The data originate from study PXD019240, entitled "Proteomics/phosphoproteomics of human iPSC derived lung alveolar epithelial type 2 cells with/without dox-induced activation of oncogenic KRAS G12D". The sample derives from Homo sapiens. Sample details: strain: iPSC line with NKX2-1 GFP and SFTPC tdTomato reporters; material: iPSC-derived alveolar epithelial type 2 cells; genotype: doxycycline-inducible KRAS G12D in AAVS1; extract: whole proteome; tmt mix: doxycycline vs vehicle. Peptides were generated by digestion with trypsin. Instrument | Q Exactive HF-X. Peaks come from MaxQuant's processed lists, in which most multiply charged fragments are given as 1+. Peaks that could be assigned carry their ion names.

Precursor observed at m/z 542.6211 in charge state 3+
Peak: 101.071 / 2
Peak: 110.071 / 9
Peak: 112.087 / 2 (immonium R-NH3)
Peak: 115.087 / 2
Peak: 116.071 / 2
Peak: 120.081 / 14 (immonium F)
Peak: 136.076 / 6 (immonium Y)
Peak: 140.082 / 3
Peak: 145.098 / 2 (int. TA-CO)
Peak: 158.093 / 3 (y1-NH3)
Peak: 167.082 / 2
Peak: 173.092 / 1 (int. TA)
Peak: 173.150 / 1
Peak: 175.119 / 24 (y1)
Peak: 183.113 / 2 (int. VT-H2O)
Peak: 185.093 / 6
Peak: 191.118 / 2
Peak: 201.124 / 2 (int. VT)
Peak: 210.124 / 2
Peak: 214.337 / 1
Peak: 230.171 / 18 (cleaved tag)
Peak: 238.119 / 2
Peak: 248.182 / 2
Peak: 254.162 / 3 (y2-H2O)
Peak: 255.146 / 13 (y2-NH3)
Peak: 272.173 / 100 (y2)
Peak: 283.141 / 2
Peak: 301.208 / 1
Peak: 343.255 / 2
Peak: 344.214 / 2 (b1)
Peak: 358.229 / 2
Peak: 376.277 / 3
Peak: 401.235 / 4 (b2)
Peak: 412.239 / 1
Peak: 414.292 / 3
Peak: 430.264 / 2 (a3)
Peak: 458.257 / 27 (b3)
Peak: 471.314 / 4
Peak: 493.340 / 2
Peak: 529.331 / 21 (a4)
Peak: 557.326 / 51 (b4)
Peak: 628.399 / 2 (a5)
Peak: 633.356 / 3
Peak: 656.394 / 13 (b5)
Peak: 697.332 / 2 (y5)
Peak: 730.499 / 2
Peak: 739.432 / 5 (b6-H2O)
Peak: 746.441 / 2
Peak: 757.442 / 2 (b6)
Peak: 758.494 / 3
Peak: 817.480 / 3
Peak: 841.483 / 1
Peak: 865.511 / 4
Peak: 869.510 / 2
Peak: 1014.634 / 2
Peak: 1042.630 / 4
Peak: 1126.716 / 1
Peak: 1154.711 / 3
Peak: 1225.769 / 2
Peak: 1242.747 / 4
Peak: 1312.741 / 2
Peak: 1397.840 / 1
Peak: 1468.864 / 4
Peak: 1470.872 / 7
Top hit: (+229.16)-NGGVVTTAFYDPR (confident)
Mods: a TMT 6/10/11-plex tag on the N-terminus
Calculated monoisotopic mass: 1624.8412 Da
Matched intensity: 75%